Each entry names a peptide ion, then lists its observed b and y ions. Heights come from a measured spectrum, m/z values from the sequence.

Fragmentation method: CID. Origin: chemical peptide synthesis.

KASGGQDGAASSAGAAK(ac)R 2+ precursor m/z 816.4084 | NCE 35
(345.224,4.0%) y2
(401.214,3.0%) b5
(416.262,7.0%) y3
(487.299,4.0%) y4
(529.273,4.0%) b6
(544.320,16.0%) y5
(573.263,3.0%) b14++
(608.781,3.0%) b15++
(615.357,14.0%) y6
(616.305,4.0%) y13++
(644.300,57.0%) b7
(644.816,10.0%) y14++
(701.321,2.0%) b8
(702.389,21.0%) y7
(716.842,4.0%) y16++
(752.361,5.0%) y17++
(772.358,12.0%) b9
(789.421,38.0%) y8
(843.396,9.0%) b10
(860.458,38.0%) y9
(930.428,4.0%) b11
(931.496,10.0%) y10
(988.517,100.0%) y11
(1017.460,3.0%) b12
(1088.497,6.0%) b13
(1103.544,22.0%) y12
(1145.518,1.0%) b14
(1216.555,4.0%) b15
(1231.603,3.0%) y13
(1287.592,3.0%) b16
(1288.624,7.0%) y14
(1345.646,10.0%) y15
(1432.677,9.0%) y16
(1457.698,7.0%) b17
(1503.715,6.0%) y17

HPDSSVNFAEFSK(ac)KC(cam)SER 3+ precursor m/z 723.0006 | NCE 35
(235.119,15.0%) b2
(304.162,1.0%) y2
(340.163,2.0%) y5++
(350.146,1.0%) b3
(391.194,5.0%) y3
(425.216,3.0%) y6++
(442.698,2.0%) b8++
(468.732,8.0%) y7++
(478.217,2.0%) b9++
(524.210,1.0%) b5
(542.738,20.0%) b10++
(551.224,17.0%) y4
(606.788,4.0%) y9++
(616.273,5.0%) b11++
(623.278,3.0%) b6
(642.306,5.0%) y10++
(659.789,5.0%) b12++
(679.319,13.0%) y5
(715.840,8.0%) y11++
(737.321,4.0%) b7
(744.841,2.0%) b13++
(772.862,6.0%) y12++
(822.396,4.0%) y13++
(849.425,7.0%) y6
(865.912,3.0%) y14++
(884.390,3.0%) b8
(888.904,1.0%) b15++
(909.428,87.0%) y15++
(932.420,2.0%) b16++
(936.457,12.0%) y7
(955.427,3.0%) b9
(966.941,93.0%) y16++
(996.941,3.0%) b17++
(1015.468,100.0%) y17++
(1083.525,7.0%) y8
(1084.469,8.0%) b10
(1212.568,5.0%) y9
(1231.538,1.0%) b11
(1283.605,3.0%) y10
(1318.570,1.0%) b12
(1488.675,1.0%) b13

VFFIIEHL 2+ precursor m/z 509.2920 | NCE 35
(247.144,40.0%) b2
(269.161,11.0%) y2
(386.224,6.0%) y6++
(394.213,23.0%) b3
(398.203,12.0%) y3
(443.745,7.0%) b7++
(459.758,2.0%) y7++
(620.381,9.0%) b5
(624.372,26.0%) y5
(749.423,3.0%) b6
(771.440,100.0%) y6
(886.482,4.0%) b7
(918.508,3.0%) y7

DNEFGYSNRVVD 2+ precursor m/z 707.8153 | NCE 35
(230.077,2.0%) b2
(233.113,10.0%) y2
(332.182,5.0%) y3
(345.182,1.0%) y6++
(359.120,8.0%) b3
(488.283,4.0%) y4
(506.188,8.0%) b4
(528.759,3.0%) y9++
(542.228,10.0%) b9++
(563.210,6.0%) b5
(591.762,28.0%) b10++
(593.280,8.0%) y10++
(602.326,11.0%) y5
(641.297,100.0%) b11++
(650.302,16.0%) y11++
(689.358,50.0%) y6
(726.273,7.0%) b6
(813.305,3.0%) b7
(852.421,6.0%) y7
(909.442,20.0%) y8
(927.348,3.0%) b8
(1056.511,19.0%) y9
(1083.449,10.0%) b9
(1182.517,37.0%) b10
(1185.553,4.0%) y10

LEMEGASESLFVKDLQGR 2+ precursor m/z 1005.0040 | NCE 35
(360.199,7.0%) y3
(374.174,2.0%) b3
(473.283,53.0%) y4
(503.217,4.0%) b4
(538.317,3.0%) y9++
(560.238,2.0%) b5
(581.833,3.0%) y10++
(588.310,47.0%) y5
(631.276,6.0%) b6
(646.354,3.0%) y11++
(689.870,8.0%) y12++
(711.353,1.0%) b13++
(716.405,63.0%) y6
(718.308,7.0%) b7
(725.388,6.0%) y13++
(753.899,46.0%) y14++
(768.866,4.0%) b14++
(815.473,48.0%) y7
(818.420,20.0%) y15++
(825.408,4.0%) b15++
(847.350,5.0%) b8
(883.941,100.0%) y16++
(889.438,3.0%) b16++
(917.948,5.0%) b17++
(934.382,7.0%) b9
(948.462,13.0%) y17++
(962.542,70.0%) y8
(1047.466,4.0%) b10
(1075.626,23.0%) y9
(1162.658,59.0%) y10
(1194.535,4.0%) b11
(1291.700,23.0%) y11
(1293.603,15.0%) b12
(1378.733,41.0%) y12
(1421.698,4.0%) b13
(1449.770,8.0%) y13
(1506.791,17.0%) y14
(1536.725,18.0%) b14
(1635.834,5.0%) y15
(1649.809,4.0%) b15
(1777.868,2.0%) b16
(1834.889,2.0%) b17

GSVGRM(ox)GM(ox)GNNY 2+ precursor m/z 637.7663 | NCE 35
(296.124,19.6%) y2
(301.151,2.2%) b4
(410.167,4.3%) y3
(433.186,8.7%) b9++
(457.252,21.7%) b5
(467.188,17.4%) y4
(490.208,13.0%) b10++
(516.205,52.2%) y9++
(547.229,100.0%) b11++
(565.740,67.4%) y10++
(604.287,17.4%) b6
(609.255,4.3%) y11++
(614.224,13.0%) y5
(661.309,8.7%) b7
(671.245,10.9%) y6
(808.344,41.3%) b8
(818.281,10.9%) y7
(865.365,6.5%) b9
(974.382,8.7%) y8
(979.408,32.6%) b10
(1031.403,28.3%) y9

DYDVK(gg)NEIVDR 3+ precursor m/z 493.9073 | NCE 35
(175.119,4.0%) y1
(251.653,51.0%) y4++
(279.098,21.0%) b2
(290.146,10.0%) y2
(316.174,1.0%) y5++
(368.169,4.0%) b5++
(373.196,14.0%) y6++
(389.214,88.0%) y3
(394.124,24.0%) b3
(425.190,3.0%) b6++
(502.298,32.0%) y4
(543.799,13.0%) y8++
(546.254,35.0%) b8++
(595.788,4.0%) b9++
(601.312,100.0%) y9++
(631.341,15.0%) y5
(653.302,2.0%) b10++
(682.844,2.0%) y10++
(735.331,8.0%) b5
(745.384,6.0%) y6
(849.374,3.0%) b6
(978.416,8.0%) b7

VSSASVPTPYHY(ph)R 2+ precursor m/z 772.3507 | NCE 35
(418.149,4.0%) y2
(432.209,3.0%) b5
(507.216,8.0%) y7++
(531.277,4.0%) b6
(555.208,3.0%) y3
(556.750,7.0%) y8++
(600.266,8.0%) y9++
(628.330,1.0%) b7
(635.784,5.0%) y10++
(679.300,10.0%) y11++
(685.295,1.0%) b12++
(718.271,3.0%) y4
(722.816,17.0%) y12++
(729.378,4.0%) b8
(815.324,18.0%) y5
(916.371,4.0%) y6
(1013.424,100.0%) y7
(1112.492,4.0%) y8
(1126.553,4.0%) b11
(1199.525,4.0%) y9

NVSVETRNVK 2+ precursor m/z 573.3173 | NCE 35
(214.119,22.0%) b2
(246.181,2.0%) y2
(301.151,5.0%) b3
(360.224,3.0%) y3
(373.711,2.0%) y6++
(393.709,1.0%) b7++
(400.219,1.0%) b4
(423.246,6.0%) y7++
(450.730,4.0%) b8++
(466.762,97.0%) y8++
(500.265,5.0%) b9++
(516.325,26.0%) y4
(529.262,4.0%) b5
(617.373,30.0%) y5
(746.416,45.0%) y6
(786.410,16.0%) b7
(845.484,27.0%) y7
(900.453,12.0%) b8
(932.516,100.0%) y8
(999.522,29.0%) b9

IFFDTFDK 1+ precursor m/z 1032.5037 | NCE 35
(408.228,8.0%) b3
(409.208,27.0%) y3
(510.256,87.0%) y4
(523.255,19.0%) b4
(624.303,36.0%) b5
(625.283,48.0%) y5
(771.371,26.0%) b6
(772.351,100.0%) y6
(886.398,62.0%) b7
(919.420,30.0%) y7

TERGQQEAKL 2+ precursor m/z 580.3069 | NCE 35
(260.197,13.0%) y2
(294.671,2.0%) y5++
(331.234,16.0%) y3
(358.701,1.0%) y6++
(415.194,3.0%) b7++
(450.712,5.0%) b8++
(465.262,8.0%) y8++
(514.760,8.0%) b9++
(572.279,12.0%) b5
(588.335,1.0%) y5
(700.337,12.0%) b6
(716.394,2.0%) y6
(773.415,2.0%) y7
(829.380,40.0%) b7
(900.417,100.0%) b8
(1028.512,3.0%) b9
(1058.559,2.0%) y9